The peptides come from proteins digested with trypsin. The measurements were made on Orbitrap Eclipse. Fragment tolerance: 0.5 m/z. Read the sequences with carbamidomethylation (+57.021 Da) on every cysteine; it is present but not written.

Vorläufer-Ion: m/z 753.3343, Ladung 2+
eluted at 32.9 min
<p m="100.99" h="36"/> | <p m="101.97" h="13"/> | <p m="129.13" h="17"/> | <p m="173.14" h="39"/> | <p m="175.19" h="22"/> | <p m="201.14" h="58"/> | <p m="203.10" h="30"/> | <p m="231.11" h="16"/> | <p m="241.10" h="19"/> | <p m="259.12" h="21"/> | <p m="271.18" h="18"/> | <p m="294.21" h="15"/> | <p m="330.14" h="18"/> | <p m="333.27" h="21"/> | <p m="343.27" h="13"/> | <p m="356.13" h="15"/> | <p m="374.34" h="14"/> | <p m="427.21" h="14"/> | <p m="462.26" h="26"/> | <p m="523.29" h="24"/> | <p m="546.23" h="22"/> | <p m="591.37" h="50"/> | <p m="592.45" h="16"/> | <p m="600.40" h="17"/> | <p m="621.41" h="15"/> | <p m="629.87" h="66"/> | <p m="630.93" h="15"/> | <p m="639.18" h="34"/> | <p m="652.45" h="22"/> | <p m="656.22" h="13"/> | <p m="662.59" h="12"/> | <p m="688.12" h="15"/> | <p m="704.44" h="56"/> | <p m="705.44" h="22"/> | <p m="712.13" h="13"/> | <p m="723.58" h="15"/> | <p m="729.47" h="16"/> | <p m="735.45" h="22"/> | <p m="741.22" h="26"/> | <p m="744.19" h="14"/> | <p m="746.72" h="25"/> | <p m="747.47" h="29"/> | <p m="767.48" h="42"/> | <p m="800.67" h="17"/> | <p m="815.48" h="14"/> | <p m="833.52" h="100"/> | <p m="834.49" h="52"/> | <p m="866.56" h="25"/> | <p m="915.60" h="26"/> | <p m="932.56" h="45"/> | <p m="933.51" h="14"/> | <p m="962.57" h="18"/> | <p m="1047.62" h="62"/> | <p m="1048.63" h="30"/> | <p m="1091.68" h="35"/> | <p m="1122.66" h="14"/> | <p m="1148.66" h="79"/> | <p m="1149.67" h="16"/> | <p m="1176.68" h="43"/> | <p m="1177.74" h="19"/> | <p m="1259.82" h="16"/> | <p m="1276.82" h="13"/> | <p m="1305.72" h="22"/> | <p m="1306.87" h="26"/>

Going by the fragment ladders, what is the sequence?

Precursor (2+) at m/z 753.3343: neutral mass 1504.654 Da.

y series (read from the C-terminus; start 19.018, water plus a proton):
y1 175.19: +156.17 = R
y3 333.27: +158.08 = a mass that would fit A + S, or G + T
y4 462.26: +128.99 = E
y5 591.37: +129.11 = E
y6 704.44: +113.07 = L/I
y7 833.52: +129.08 = E
y8 932.56: +99.04 = V
y9 1047.62: +115.06 = D
y10 1176.68: +129.06 = E
y11 1305.72: +129.04 = E
From the last y ion up to MH+: 199.94 = a mass that would fit A + E, or L/I + S, or T + V

Reading the b ions from the N-terminus, with a proton (1.007) as the start:
b2 201.14: +200.13 = a mass that would fit A + E, or L/I + S, or T + V
b3 330.14: +129.00 = E

The steps fix [200.13]EEDVELEE[158.08]R, where a mass stands for residues that they leave open. Leu and Ile weigh the same, so both are written L.

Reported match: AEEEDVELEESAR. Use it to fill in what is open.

- AE: calculated 200.080, observed 200.13
- SA: calculated 158.069, observed 158.08
The whole peptide comes to 1504.653 Da, against 1504.654 measured.

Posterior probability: 99%
Fragment matches: y7 at 833.52, y9 at 1047.62, b2 at 201.14, y6 at 704.44, y7 iso1 at 834.49, y5 at 591.37, y8 at 932.56, y10 at 1176.68, a2 at 173.14, y9 iso1 at 1048.63, b8 or y8-NH3 at 915.60, y4 at 462.26, y6 iso1 at 705.44, y11 at 1305.72, a5 at 546.23, y1 at 175.19, y3 at 333.27, y10 iso1 at 1177.74, b3 at 330.14, y5 iso1 at 592.45, y8 iso1 at 933.51, y7-H2O at 815.48